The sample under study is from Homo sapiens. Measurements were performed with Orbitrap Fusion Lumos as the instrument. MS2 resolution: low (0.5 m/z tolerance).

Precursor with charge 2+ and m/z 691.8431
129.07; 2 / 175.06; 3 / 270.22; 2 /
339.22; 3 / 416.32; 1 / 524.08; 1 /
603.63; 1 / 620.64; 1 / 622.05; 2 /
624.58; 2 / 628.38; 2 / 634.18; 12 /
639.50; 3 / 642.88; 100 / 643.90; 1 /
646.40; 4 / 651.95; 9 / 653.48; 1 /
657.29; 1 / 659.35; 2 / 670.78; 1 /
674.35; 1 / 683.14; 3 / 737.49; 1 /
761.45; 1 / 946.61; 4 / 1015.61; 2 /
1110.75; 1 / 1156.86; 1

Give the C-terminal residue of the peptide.
The residue is arginine (R).

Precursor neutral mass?
1381.672 Da, calculated as (m/z − 1.00728) × 2.

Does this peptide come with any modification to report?
Yes. Modification entry: phosphorylation on S3.

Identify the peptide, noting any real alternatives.
RLS(ph)GKDTEQIR - 99%

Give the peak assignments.
- precursor-H3PO4^2+, 642.88
- y8, 946.61
- y5, 646.40
- b3-H3PO4, 339.22
- precursor-H2O^2+, 683.14
- y1, 175.06
- b6-H3PO4, 639.50
- y9-H3PO4, 1015.61
- y5-H2O, 628.38
- y3, 416.32

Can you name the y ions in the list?
y1, y3, y5 and y8.

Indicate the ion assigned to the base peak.
You are looking at precursor-H3PO4^2+ at m/z 642.88, which corresponds to the whole peptide after loss of phosphoric acid.

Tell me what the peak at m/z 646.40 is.
m/z 646.40 = y5; the last 5 residues (TEQIR), charge 1+.